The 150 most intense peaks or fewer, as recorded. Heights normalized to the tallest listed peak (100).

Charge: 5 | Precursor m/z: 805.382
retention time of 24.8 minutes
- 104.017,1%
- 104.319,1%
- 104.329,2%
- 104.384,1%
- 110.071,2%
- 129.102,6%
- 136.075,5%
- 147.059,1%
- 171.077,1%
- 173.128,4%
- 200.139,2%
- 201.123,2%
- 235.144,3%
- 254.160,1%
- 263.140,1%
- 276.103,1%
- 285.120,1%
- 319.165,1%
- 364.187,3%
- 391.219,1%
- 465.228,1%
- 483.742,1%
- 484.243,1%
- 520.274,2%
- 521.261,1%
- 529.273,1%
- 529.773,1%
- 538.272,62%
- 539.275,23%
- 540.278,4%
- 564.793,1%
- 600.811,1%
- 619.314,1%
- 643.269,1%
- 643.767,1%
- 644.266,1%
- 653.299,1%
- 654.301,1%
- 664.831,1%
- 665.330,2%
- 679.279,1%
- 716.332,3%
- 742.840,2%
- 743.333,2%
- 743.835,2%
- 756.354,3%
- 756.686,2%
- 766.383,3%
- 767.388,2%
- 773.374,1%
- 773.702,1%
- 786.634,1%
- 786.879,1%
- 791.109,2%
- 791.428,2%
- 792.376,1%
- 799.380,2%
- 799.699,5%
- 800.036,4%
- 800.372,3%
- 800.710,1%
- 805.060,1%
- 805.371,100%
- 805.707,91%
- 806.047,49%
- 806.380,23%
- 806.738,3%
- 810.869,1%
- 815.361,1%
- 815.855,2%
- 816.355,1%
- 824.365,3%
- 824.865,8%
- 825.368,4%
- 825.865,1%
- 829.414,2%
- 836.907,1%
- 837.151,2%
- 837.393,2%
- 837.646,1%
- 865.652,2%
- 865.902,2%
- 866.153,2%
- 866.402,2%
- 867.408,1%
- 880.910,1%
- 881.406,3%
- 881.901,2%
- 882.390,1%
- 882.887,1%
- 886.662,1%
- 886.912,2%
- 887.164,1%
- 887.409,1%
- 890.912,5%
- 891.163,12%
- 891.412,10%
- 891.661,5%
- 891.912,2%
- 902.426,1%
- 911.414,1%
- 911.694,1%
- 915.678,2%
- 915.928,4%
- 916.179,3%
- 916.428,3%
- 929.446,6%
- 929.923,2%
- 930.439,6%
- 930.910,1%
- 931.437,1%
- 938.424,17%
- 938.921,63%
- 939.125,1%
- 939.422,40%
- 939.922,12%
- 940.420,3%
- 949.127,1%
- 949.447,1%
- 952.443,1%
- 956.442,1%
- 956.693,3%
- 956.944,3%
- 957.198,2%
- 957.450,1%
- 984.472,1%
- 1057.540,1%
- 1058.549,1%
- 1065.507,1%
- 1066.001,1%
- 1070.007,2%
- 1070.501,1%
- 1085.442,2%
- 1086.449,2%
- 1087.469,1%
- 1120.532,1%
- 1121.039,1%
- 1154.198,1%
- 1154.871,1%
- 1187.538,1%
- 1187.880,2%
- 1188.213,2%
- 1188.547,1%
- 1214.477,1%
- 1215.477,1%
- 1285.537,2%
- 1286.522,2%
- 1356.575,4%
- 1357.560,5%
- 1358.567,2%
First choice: SLYVTDSDNGQGLEKRDVYYHETDGTLHLGSENGPR
Posterior probability: 0.60
Close rivals: something else - 0.40
Measured neutral mass: 4021.874 Da
Fragment ions: 716.332 = y7+ | 829.414 = y8+ | 483.742 = y9++ | 619.314 = y12++ | 929.446 = y24+++ | 1187.538 = y32+++ | 201.123 = b2+ | 364.187 = b3+ | 1065.507 = b28+++ | 254.160 = y2-H2O+ | 949.447 = y9-NH3+ | 173.128 = a2+ | 110.071 = Imm-H | 136.075 = Imm-Y | 484.243 = y9++ isotope | 1187.880 = y32+++ isotope | 1188.213 = y32+++ 2nd isotope | 1188.547 = y32+++ 3rd isotope

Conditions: Biological source: Akkermansia muciniphila ATCC BAA-835. Cell pellets lysed by sonication in Tris buffer, proteins reduced, alkylated and trypsin digested; peptides analysed by nanoLC-MS/MS on an nLC1000 with an Orbitrap Exploris 480. The sample: strain: MucT (ATCC BAA-835); material: cells; medium: basal medium; treatment: vehicle control; time: 21 h. Protease used: trypsin. The instrument was Orbitrap Exploris 480, and the fragmentation method was HCD.